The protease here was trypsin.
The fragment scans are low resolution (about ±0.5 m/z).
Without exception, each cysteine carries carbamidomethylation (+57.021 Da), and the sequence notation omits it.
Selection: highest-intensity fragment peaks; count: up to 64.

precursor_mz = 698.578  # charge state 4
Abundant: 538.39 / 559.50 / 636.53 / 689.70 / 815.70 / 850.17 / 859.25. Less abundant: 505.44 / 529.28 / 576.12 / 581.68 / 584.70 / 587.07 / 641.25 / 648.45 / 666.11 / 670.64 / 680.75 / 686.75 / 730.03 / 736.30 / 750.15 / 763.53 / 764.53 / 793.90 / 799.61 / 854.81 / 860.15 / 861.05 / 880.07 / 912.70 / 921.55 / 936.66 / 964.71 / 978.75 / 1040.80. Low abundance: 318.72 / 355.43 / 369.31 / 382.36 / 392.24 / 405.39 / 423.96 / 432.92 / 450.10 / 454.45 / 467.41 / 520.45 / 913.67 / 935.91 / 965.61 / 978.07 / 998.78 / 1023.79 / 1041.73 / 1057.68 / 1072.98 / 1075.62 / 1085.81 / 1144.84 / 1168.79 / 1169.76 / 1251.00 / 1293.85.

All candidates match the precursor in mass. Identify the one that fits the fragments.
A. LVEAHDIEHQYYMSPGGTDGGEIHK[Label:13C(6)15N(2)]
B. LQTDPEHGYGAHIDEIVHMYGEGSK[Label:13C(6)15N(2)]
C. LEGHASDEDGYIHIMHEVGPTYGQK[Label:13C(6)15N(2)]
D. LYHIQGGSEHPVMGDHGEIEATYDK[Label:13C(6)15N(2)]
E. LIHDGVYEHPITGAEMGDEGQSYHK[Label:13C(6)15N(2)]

Choice A (LVEAHDIEHQYYMSPGGTDGGEIHK[Label:13C(6)15N(2)]). Matched b and y ion counts: 22 for A, 7 for B, 7 for C, 7 for D and 9 for E.

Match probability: 99%
Annotation:
ion	m/z
y3+	405.39
y8++	432.92
b8++	454.45
y11++	538.39
y12++	581.68
b10++	587.07
y6+	648.45
b12++	750.15
y7+	763.53
y21+++	793.90
b13++	815.70
b14-H2O++	850.17
b14++	859.25
b24+++	880.07
y9+	921.55
b16++	935.91
b17++	964.71
y11+	1075.62
y13+	1293.85